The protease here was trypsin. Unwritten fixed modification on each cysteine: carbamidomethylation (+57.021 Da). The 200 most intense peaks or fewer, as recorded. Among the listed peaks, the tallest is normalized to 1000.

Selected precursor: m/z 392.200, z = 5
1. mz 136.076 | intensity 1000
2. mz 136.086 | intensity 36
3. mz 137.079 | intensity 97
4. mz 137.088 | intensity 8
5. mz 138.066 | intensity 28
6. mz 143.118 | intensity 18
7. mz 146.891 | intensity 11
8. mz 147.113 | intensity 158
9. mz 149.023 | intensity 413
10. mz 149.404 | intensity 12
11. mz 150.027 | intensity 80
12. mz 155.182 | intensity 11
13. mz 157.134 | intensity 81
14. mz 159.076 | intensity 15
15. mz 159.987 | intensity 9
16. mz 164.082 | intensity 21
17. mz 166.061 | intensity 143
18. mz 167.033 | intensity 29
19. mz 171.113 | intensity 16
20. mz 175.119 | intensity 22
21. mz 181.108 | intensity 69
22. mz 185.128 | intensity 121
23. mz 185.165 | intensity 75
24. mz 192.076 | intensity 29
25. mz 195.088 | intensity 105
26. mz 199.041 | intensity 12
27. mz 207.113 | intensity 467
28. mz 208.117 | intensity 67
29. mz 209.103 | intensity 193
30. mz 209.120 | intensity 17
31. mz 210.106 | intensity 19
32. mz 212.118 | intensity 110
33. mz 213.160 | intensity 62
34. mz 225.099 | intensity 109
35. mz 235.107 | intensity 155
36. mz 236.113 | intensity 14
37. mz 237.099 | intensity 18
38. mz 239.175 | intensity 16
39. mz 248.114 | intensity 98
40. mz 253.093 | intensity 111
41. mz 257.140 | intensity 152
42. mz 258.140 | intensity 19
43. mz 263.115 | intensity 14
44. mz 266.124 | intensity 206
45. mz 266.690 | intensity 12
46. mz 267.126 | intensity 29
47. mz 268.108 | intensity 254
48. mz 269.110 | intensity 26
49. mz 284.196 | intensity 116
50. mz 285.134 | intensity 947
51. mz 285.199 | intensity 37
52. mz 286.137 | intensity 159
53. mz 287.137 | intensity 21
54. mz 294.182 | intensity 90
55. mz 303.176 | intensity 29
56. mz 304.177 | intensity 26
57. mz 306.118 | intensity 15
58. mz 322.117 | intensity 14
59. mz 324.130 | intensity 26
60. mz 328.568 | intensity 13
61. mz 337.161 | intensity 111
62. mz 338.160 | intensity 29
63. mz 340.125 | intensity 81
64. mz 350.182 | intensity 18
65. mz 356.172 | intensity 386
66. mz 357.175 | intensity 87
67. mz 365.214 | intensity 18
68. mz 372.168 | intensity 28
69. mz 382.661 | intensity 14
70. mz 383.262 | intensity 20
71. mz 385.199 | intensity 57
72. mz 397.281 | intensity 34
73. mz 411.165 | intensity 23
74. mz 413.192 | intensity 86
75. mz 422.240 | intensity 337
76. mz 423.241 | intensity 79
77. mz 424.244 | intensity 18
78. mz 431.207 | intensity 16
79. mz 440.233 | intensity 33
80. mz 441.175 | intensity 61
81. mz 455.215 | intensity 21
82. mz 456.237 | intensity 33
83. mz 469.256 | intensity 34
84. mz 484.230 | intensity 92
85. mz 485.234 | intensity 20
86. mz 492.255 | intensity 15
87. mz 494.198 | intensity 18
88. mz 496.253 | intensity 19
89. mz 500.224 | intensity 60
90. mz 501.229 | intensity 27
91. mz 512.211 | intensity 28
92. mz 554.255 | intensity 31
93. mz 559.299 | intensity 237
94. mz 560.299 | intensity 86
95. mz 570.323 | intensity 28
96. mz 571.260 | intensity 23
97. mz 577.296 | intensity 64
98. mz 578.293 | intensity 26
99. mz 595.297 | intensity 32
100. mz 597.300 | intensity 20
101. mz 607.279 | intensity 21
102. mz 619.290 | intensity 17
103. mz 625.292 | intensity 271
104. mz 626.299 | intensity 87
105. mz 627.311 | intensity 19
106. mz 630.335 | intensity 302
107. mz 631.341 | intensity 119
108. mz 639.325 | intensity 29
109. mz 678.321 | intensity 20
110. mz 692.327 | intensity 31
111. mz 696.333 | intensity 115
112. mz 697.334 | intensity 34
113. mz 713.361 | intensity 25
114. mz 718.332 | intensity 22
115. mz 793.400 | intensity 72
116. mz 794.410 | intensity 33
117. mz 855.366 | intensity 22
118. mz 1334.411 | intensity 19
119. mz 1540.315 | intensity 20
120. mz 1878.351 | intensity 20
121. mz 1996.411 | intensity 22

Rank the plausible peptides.
FHALTSHDAIAYAHGAFK, probability 0.99

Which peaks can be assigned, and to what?
- 147.113: y1
- 294.182: y2
- 422.240: y4
- 559.299: y5
- 630.335: y6
- 793.400: y7
- 285.134: b2
- 356.172: b3
- 469.256: b4
- 455.215: b8²⁺
- 338.160: b3-H2O
- 639.325: b6-H2O
- 257.140: a2
- 157.134: int AL-CO
- 181.108: int HA-CO
- 185.128: int AL
- 195.088: int HG
- 207.113: int AY-CO
- 209.103: int HA
- 225.099: int SH
- 235.107: int AY
- 253.093: int HD
- 266.124: int AHG
- 322.117: int SHD-H2O
- 324.130: int HDA
- 337.161: int AHGA
- 340.125: int SHD
- 372.168: int YAH
- 411.165: int SHDA
- 413.192: int HGAF
- 441.175: int TSHD
- 136.076: Y immonium
- 137.079: Y immonium M+1
- 208.117: int AY-CO M+1
- 209.120: int AY-CO M+2
- 210.106: int HA M+1
- 236.113: int AY M+1
- 267.126: int AHG M+1
- 286.137: b2 M+1
- 357.175: b3 M+1
- 423.241: y4 M+1
- 424.244: y4 M+2
- 560.299: y5 M+1
- 631.341: y6 M+1
- 794.410: y7 M+1

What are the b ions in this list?
b2, b3, b4 and b8.

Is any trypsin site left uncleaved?
None present.

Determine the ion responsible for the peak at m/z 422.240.
Identity of m/z 422.240: y4 - the last 4 residues (GAFK), charge 1+.

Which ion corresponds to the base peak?
The signal at m/z 136.076 corresponds to Y immonium, namely the immonium ion of tyrosine.